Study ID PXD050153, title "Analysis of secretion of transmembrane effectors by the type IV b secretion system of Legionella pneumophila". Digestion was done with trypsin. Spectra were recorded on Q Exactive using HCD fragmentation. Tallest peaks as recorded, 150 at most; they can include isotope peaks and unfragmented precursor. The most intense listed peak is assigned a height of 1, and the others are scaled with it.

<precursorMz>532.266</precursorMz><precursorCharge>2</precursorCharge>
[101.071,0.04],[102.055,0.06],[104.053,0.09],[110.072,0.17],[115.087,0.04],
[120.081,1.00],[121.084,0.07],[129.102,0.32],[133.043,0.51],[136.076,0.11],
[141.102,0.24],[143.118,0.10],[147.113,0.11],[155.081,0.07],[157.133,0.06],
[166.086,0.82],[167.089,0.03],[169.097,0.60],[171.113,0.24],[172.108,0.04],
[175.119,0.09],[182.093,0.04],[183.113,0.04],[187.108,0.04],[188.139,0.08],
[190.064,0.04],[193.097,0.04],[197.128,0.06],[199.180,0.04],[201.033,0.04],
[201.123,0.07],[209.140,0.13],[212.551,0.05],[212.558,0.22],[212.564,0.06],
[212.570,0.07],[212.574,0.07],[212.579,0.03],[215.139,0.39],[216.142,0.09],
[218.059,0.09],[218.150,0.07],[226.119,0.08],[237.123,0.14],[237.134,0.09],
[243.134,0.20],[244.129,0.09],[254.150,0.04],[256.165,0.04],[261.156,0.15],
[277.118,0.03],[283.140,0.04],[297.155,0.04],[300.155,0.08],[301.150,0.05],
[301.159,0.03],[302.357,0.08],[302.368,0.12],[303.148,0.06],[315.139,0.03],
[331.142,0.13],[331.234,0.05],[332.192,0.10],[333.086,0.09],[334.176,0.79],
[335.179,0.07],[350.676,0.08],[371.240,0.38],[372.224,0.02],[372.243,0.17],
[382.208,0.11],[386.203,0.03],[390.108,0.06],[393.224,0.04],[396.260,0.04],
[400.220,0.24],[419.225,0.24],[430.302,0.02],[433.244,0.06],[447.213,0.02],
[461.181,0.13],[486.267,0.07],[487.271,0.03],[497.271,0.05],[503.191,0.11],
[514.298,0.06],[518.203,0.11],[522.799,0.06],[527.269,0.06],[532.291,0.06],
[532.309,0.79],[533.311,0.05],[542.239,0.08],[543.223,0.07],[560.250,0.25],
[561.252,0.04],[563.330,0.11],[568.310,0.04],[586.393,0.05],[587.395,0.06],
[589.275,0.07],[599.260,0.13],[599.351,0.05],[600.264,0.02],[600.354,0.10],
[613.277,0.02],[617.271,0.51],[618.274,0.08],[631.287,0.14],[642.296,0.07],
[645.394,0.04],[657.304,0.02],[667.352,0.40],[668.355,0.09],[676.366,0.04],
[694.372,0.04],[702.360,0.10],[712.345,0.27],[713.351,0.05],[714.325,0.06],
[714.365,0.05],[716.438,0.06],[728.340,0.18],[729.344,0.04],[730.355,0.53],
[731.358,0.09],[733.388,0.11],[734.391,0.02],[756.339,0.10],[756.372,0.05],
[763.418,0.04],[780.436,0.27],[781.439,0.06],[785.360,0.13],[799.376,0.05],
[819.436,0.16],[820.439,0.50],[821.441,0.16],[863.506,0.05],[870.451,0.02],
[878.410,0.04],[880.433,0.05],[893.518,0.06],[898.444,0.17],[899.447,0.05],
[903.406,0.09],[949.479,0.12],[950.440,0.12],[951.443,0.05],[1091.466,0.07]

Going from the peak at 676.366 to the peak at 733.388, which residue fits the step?
The interval measures 57.022 and matches glycine (G), residue mass 57.021.

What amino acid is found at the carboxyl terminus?
F (phenylalanine).

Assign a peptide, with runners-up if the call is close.
LGC(+57.02)GDKVPAF
Reliability: confident, 99%

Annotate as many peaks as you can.
120.081 (immonium F) | 121.084 (immonium F M+1) | 133.043 (immonium C(cam)) | 143.118 (a2) | 166.086 (y1) | 167.089 (y1 M+1) | 171.113 (b2) | 237.123 (y2) | 301.150 (internal GDK) | 303.148 (a3) | 331.142 (b3) | 333.086 (internal C(+57.02)GD) | 334.176 (y3) | 335.179 (y3 M+1) | 390.108 (internal GC(+57.02)GD) | 396.260 (internal KVPA) | 400.220 (internal GDKV) | 433.244 (y4) | 447.213 (y8^2) | 461.181 (internal C(+57.02)GDK) | 503.191 (b5) | 613.277 (b6-H2O) | 631.287 (b6) | 676.366 (y6) | 702.360 (a7) | 712.345 (b7-H2O) | 713.351 (b7-H2O M+1) | 730.355 (b7) | 731.358 (b7 M+1) | 733.388 (y7) | 734.391 (y7 M+1) | 870.451 (a9) | 880.433 (b9-H2O) | 898.444 (b9) | 899.447 (b9 M+1) | 950.440 (y9) | 951.443 (y9 M+1)

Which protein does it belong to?
Acetyl-CoA C-acetyltransferase (JBJ86_02875, A0AAN5PHP2), residues 80 to 89; number of other genes with the same peptide: 5.

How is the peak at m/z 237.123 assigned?
m/z 237.123 = y2; the last 2 residues (AF), charge 1+.

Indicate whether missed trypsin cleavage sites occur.
Uncut after K6; total 1.